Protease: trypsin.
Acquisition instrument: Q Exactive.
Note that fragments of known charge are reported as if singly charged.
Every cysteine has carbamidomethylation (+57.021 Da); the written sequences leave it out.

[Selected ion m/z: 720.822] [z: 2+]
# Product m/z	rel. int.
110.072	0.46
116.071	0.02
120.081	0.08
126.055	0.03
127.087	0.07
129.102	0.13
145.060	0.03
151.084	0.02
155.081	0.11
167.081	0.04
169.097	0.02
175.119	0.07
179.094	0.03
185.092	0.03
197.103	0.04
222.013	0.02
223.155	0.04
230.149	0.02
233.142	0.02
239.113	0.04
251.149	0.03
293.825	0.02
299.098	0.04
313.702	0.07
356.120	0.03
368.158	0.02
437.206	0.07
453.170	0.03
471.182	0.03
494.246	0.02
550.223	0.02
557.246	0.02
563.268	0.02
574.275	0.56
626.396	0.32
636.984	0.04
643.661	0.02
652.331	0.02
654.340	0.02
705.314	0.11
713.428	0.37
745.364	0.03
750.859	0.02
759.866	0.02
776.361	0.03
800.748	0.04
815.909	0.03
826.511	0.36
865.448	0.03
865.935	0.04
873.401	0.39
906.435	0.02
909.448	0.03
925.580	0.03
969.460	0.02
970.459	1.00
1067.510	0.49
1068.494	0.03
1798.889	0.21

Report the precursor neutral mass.
(m/z − 1.00728) × 2 = 1439.629 Da.

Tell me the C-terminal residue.
R (arginine).

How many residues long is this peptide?
Residues: 16.

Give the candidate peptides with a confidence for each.
SGGDGPPPAMPGGMGR
Match confidence: 99%
Could also be: none

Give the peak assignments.
mz,ion
175.12,y1 +R
574.28,y6
705.31,y7 +M
873.40,y9 +PA
437.21,y9++
970.46,y10 +P
1067.51,y11 +P
145.06,b2 +SG
471.18,b6
557.25,y6-NH3
299.10,b4-H2O
356.12,b5-H2O
453.17,b6-H2O
550.22,b7-H2O
127.09,GP-CO internal
155.08,GP internal
169.10,PA internal

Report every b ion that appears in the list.
b2 and b6.

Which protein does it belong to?
T-complex protein 1 subunit eta (NEMVEDRAFT_v1g238513, A7RIF0), residues 524 to 539.

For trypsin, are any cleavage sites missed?
No site was missed.

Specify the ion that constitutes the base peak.
mz=970.459; ion=y10; description=the last 10 residues (PPAMPGGMGR), charge 1+